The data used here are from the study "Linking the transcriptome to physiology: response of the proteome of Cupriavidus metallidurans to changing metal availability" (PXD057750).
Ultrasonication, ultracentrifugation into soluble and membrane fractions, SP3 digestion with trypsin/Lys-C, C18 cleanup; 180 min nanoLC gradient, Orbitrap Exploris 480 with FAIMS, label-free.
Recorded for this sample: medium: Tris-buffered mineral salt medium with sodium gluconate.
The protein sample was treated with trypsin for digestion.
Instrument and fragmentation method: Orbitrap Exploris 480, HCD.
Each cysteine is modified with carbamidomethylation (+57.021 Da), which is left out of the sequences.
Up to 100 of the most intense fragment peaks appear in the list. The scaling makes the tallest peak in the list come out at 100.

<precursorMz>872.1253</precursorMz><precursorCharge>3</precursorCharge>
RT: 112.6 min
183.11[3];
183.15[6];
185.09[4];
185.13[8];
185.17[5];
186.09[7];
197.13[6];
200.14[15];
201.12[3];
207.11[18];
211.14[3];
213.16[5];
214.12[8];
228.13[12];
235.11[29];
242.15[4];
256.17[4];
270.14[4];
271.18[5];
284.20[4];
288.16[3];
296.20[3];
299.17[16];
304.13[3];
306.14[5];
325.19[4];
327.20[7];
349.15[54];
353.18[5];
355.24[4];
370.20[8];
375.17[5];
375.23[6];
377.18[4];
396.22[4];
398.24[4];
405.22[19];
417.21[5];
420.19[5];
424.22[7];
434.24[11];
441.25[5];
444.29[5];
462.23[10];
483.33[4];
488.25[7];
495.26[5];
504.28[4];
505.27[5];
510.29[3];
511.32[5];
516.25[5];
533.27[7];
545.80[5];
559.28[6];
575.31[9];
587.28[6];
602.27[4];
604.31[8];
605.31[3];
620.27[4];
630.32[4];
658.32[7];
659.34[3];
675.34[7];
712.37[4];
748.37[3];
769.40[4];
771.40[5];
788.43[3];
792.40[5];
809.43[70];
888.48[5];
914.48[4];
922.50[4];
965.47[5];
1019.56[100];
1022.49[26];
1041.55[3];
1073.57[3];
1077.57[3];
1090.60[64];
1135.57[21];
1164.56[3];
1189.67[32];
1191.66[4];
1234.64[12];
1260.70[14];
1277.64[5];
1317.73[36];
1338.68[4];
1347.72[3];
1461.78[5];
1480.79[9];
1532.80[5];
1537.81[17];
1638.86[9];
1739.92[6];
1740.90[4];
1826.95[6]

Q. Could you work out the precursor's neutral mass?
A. 2613.354 Da; that is (m/z − 1.00728) times 3.

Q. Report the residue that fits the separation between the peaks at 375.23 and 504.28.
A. The gap comes to 129.05. The residue that fits is glutamate (E), residue mass 129.04.

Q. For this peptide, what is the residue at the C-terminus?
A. Arginine, symbol R.

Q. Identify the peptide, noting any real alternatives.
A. YANIAAALSTTGYGAVAPIPHAETVR [99%]

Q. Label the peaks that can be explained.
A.
1019.56 → y9
809.43 → y7
1090.60 → y10
349.15 → b3
1317.73 → y13
1189.67 → y11
235.11 → b2
405.22 → y7++
207.11 → a2
1537.81 → y15
299.17 → ANI internal
200.14 → NI-CO internal
1260.70 → y12
228.13 → NI internal
434.24 → a4
462.23 → b4
1480.79 → y14
575.31 → y5
1638.86 → y16
604.31 → b6
214.12 → AAA internal
185.13 → IA internal
675.34 → b7
327.20 → IAAA internal
186.09 → AN internal
658.32 → b7-NH3
533.27 → b5
1739.92 → y17
587.28 → b6-NH3
183.15 → PI-CO internal
1826.95 → y18
375.23 → y3
545.80 → y10++
516.25 → b5-NH3
792.40 → y7-NH3
771.40 → b8-NH3
505.27 → a5
712.37 → y6
256.17 → IAA internal
922.50 → y8
504.28 → y4
242.15 → AVA internal
769.40 → y15++
510.29 → y9++
788.43 → b8
211.14 → PI internal
1073.57 → y10-NH3
201.12 → LS internal
288.16 → y5++
183.11 → LS-H2O internal
1041.55 → y21++
Probable second peptide in the scan: VLAGGLVIGGEYGDGVLR/2 at m/z 872.98, with b2 213.16, b3 284.20, b5 398.24, y4 444.29, b6 511.32, y9 965.47, y10 1022.49, y11 1135.57, y12 1234.64, y13 1347.72, y15 1461.78, y16 1532.80